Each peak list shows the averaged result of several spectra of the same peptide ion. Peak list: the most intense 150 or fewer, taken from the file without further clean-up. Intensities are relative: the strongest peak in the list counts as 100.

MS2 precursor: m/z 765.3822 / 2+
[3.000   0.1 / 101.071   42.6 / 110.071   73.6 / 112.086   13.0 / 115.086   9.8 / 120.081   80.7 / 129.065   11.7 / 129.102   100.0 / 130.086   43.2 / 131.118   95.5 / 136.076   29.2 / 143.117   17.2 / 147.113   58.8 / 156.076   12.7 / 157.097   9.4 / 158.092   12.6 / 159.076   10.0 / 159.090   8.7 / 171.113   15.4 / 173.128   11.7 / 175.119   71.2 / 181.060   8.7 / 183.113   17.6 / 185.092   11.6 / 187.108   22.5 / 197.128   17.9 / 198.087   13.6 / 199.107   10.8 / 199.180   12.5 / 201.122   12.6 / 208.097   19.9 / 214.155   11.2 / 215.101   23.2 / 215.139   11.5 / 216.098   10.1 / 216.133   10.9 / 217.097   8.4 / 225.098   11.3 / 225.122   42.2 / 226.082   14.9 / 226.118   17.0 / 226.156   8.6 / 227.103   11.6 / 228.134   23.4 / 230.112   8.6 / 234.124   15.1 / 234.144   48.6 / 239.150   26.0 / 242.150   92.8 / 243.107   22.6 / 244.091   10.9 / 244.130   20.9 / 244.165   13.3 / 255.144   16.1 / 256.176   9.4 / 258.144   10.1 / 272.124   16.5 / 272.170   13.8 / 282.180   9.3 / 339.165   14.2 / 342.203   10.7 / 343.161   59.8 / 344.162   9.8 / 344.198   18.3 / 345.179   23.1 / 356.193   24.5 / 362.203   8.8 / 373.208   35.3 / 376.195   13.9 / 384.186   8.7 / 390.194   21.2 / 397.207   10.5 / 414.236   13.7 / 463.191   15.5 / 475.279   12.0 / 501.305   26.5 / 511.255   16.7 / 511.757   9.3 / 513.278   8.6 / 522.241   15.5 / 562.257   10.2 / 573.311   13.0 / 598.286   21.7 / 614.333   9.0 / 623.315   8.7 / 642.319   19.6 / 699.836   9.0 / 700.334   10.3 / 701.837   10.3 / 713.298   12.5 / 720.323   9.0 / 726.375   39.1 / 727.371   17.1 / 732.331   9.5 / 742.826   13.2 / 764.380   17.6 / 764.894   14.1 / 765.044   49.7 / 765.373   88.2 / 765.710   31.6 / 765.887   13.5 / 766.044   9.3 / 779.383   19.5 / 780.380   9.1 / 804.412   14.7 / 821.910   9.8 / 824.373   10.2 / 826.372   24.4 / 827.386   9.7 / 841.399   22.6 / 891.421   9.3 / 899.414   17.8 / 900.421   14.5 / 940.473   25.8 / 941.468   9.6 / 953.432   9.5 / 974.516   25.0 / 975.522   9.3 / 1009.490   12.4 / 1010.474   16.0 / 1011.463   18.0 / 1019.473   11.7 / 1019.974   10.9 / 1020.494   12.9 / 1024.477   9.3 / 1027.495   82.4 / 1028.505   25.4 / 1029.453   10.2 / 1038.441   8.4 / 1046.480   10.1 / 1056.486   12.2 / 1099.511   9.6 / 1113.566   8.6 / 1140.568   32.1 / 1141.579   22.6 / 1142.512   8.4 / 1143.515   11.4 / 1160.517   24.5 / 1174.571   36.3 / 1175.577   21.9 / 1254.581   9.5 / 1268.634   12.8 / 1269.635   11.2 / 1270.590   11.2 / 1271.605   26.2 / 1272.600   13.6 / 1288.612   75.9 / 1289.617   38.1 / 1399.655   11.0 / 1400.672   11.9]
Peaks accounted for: 147.11 y1 +K, 234.14 y2 +S, 362.20 y3 +Q, 475.28 y4 +L, 841.40 y7 +D[Cation:Na]TQ, 940.47 y8 +V, 1027.50 y9 +S, 1174.57 y10 +F, 1288.61 y11 +N, 242.15 b2 +LQ, 356.19 b3 +N, 826.37 b7, 129.10 y1-H2O, 130.09 y1-NH3, 216.13 y2-H2O, 344.20 y3-H2O, 345.18 y3-NH3, 824.37 y7-NH3, 1009.49 y9-H2O, 1010.47 y9-NH3, 1270.59 y11-H2O, 1271.61 y11-NH3, 1399.66 y12-NH3, 699.84 y12-H2O(2+), 700.33 y12-NH3(2+), 225.12 b2-NH3, 339.17 b3-NH3, 1038.44 b9-NH3, 214.16 a2, 765.37 parent(2+), 101.07 Imm-Q, 120.08 Imm-F, 765.89 parent(2+) 13C, 827.39 b7 13C, 941.47 y8 13C, 1011.46 y9-NH3 13C, 1028.51 y9 13C, 1175.58 y10 13C, 1272.60 y11-NH3 13C, 1289.62 y11 13C, 1400.67 y12-NH3 13C
Suggested sequence: LQNFSVDTQLQSK and a sodium ion in place of a proton (+21.982 Da), position not fixed by the fragments (confident)
Organism: Escherichia coli

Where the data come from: The analysed material came from Escherichia coli. Fragmentation used: HCD.